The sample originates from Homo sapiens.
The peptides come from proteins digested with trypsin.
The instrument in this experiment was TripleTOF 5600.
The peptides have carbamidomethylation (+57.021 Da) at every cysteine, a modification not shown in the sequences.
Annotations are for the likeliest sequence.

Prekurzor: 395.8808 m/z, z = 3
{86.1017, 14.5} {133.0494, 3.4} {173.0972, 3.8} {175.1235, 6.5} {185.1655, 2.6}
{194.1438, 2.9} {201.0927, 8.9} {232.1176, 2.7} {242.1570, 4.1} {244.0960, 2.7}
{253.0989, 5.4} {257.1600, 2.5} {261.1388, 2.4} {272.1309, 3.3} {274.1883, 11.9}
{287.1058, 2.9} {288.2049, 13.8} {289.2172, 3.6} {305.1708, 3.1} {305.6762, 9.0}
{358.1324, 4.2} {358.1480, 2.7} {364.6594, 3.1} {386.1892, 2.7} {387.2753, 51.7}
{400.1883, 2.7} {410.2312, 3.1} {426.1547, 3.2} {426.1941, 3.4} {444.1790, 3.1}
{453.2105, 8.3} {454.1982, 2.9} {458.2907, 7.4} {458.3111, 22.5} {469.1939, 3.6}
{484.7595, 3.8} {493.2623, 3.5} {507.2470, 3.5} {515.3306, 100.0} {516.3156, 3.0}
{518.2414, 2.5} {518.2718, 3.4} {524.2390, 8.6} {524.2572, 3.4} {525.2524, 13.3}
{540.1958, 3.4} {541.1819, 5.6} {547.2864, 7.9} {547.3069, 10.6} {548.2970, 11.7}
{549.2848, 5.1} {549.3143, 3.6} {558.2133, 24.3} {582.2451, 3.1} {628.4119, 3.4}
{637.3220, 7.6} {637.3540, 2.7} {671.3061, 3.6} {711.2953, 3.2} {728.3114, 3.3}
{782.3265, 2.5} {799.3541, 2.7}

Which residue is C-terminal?
Arginine (R).

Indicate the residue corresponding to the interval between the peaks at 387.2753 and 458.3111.
Taking the difference yields 71.0358, in agreement with alanine (A), residue mass 71.0371.

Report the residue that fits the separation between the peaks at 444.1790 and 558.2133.
Gap 114.0343: asparagine (N), residue mass 114.0429.

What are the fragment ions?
{"274.1883": "y2 +VR", "387.2753": "y3 +L", "458.3111": "y4 +A", "515.3306": "y5 +G", "628.4119": "y6 +L", "444.1790": "b5", "558.2133": "b6 +N", "671.3061": "b7 +L", "728.3114": "b8 +G", "799.3541": "b9 +A", "257.1600": "y2-NH3", "484.7595": "y10-NH3^2+", "549.2848": "y11-NH3^2+", "426.1547": "b5-H2O", "540.1958": "b6-H2O", "541.1819": "b6-NH3", "711.2953": "b8-NH3", "782.3265": "b9-NH3"}

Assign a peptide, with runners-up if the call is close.
AEAGDNLGALVR
Chance of being right: 90%
Close rivals: n/a